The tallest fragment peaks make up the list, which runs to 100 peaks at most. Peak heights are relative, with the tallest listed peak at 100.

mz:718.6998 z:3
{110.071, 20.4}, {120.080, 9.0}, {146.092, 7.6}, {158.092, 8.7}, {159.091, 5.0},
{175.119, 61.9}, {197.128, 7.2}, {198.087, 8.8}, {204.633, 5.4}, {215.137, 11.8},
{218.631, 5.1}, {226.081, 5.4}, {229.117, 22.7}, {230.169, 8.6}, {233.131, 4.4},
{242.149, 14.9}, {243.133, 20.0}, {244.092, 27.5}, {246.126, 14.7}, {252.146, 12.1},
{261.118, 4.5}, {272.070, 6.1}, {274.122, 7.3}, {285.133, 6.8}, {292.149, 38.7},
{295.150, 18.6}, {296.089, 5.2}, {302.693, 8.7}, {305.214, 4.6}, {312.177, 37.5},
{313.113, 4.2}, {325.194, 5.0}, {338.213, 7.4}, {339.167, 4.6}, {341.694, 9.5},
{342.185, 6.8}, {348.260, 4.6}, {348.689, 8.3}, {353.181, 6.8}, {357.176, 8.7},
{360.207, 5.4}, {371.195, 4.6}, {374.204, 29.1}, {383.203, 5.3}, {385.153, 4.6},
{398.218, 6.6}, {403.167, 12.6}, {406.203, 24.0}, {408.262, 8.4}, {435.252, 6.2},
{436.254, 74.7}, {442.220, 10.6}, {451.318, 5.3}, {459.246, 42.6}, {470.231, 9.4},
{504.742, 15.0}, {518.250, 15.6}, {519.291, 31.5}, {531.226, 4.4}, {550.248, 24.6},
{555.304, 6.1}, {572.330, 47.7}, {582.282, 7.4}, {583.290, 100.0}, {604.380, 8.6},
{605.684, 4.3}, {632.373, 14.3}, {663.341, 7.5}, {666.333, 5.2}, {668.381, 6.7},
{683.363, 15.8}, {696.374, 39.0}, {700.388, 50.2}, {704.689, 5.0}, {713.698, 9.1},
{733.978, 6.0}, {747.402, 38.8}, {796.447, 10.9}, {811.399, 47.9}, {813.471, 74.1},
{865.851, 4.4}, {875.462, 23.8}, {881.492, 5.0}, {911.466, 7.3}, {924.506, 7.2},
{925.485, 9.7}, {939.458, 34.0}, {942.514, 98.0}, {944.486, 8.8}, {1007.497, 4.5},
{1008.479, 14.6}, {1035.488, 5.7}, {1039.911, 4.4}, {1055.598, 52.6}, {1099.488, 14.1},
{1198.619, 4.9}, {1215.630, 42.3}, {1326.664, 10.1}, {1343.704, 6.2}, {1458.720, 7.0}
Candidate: [TMTpro]-MM[Oxidation]LDQC[Carbamidomethyl]LELQLFHR - 98%
Matched intensity: 75% | Bond coverage: 13 of 13 | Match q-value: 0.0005 | Protein: Spectrin alpha chain, non-erythrocytic 1 (SPTAN1, Q13813) | Protein positions: 1439-1452 | Species: Homo sapiens
Fragment ions:
- 110.071: immonium H
- 120.080: immonium F
- 158.092: y1-17
- 175.119: y1
- 215.137: int LE-28
- 229.117: int LD
- 242.149: int LQ
- 243.133: int LE
- 244.092: int DQ
- 246.126: int C[Carbamidomethyl]L-28
- 274.122: int C[Carbamidomethyl]L
- 285.133: int FH
- 295.150: y2-17
- 305.214: intact tag
- 312.177: y2
- 342.185: y5-17(2+)
- 353.181: int ELQ-18
- 357.176: int LDQ
- 371.195: int ELQ
- 385.153: int C[Carbamidomethyl]LE-18
- 398.218: int LFH
- 403.167: int C[Carbamidomethyl]LE
- 408.262: a1
- 436.254: b1
- 442.220: y3-17
- 459.246: y3
- 519.291: b2-64
- 531.226: int QC[Carbamidomethyl]LE
- 572.330: y4
- 583.290: b2
- 632.373: b3-64
- 663.341: y10-18(2+)
- 668.381: a3
- 683.363: y5-17
- 696.374: b3
- 700.388: y5
- 747.402: b4-64
- 796.447: y6-17
- 811.399: b4
- 813.471: y6
- 875.462: b5-64
- 911.466: a5
- 924.506: y7-18
- 925.485: y7-17
- 939.458: b5
- 942.514: y7
- 1035.488: b6-64
- 1055.598: y8
- 1099.488: b6
- 1215.630: y9
- 1326.664: y10-17
- 1458.720: y11

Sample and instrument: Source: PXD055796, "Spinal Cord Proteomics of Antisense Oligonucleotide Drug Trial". Sample origin: Homo sapiens. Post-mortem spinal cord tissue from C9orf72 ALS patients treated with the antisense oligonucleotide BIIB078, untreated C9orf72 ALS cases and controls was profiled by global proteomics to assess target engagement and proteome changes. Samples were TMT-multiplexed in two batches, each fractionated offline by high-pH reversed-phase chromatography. Digestion enzyme: trypsin. Acquired on Orbitrap Astral with HCD.